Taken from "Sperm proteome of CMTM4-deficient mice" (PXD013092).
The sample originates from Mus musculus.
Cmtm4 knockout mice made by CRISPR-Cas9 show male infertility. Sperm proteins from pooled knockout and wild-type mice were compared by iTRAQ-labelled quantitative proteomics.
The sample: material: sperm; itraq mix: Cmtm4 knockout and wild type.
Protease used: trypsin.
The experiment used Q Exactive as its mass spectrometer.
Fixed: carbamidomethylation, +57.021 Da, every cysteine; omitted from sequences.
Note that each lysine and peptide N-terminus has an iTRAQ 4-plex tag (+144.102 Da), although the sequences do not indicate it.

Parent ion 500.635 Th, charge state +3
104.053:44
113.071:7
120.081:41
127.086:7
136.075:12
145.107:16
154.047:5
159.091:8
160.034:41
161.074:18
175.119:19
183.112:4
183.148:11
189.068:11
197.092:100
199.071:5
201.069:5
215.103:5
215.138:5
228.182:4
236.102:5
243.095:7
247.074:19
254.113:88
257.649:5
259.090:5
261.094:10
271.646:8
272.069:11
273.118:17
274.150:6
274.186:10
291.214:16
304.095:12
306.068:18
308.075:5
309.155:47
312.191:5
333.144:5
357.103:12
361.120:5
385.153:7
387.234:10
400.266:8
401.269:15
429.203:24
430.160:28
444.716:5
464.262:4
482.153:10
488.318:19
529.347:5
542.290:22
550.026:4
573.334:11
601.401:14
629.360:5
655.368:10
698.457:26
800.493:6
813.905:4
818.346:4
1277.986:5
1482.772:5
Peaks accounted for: y1 175.12; y2 274.19; y4 488.32; y5 601.40; y6 698.46; b2 429.20; b2²⁺ 215.10; b3 542.29; b3²⁺ 271.65; b4 655.37; int. PLT 312.19; imm M 104.05; imm F 120.08
Peptide: M(+15.99)HLLFPLTLVR
ID confidence: 0.99
PTMs: oxidation on M1
Elemental formula: C68[13C]3H118N17[15N]O15S
Backbone bonds with an ion: 8 of 10
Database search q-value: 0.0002
Protein: Transmembrane protein 59 (Tmem59, Q9QY73)
Protein positions: 138-148
Species: Mus musculus
Neutral mass: 1498.883 Da